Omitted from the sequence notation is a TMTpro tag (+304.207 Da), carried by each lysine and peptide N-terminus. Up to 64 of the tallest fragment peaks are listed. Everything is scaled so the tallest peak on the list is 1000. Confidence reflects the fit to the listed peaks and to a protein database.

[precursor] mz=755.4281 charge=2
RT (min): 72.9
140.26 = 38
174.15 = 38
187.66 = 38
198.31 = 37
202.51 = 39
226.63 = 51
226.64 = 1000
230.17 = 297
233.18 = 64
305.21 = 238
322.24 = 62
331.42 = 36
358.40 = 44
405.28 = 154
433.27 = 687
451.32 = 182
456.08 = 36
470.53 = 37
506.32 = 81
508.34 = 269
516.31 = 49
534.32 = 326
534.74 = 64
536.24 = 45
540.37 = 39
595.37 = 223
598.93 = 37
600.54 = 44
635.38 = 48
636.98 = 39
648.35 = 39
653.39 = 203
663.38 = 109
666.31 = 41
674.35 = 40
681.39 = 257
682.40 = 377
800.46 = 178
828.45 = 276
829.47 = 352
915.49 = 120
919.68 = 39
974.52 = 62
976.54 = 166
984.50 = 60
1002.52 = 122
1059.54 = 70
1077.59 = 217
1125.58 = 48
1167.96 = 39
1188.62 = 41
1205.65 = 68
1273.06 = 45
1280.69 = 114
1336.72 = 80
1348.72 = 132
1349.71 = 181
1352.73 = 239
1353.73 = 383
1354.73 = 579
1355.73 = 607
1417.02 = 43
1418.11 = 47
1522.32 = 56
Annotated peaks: 433.27 (b1), 682.40 (y4), 829.47 (y5), 534.32 (b2), 828.45 (b4), 508.34 (y2), 681.39 (b3), 305.21 (intact tag), 595.37 (y3), 1077.59 (y7), 653.39 (a3), 451.32 (y1), 800.46 (a4), 976.54 (y6), 405.28 (a1), 1002.52 (b6), 915.49 (b5), 663.38 (b3-H2O), 506.32 (a2), 1059.54 (b7), 974.52 (a6), 984.50 (b6-H2O), 516.31 (b2-H2O)
First choice: QTFFSSGK
Confidence in the match: 99%
Alternatives: -
Chemical formula: C57[13C]14H110N12[15N]4O19
Monoisotopic mass: 1508.8484 Da
Precursor error: -4.5 ppm
Explained intensity: 49%
Cleavages seen: 7 of 7
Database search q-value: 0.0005
Species: Mus musculus
Measured neutral mass: 1508.842 Da

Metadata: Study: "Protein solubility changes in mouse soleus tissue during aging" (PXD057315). The sample derives from Mus musculus. Sample conditions: run type: fraction series; material: soleus muscle; fraction: 30. Cleavage enzyme: trypsin. Measured on Orbitrap Exploris 480 (HCD).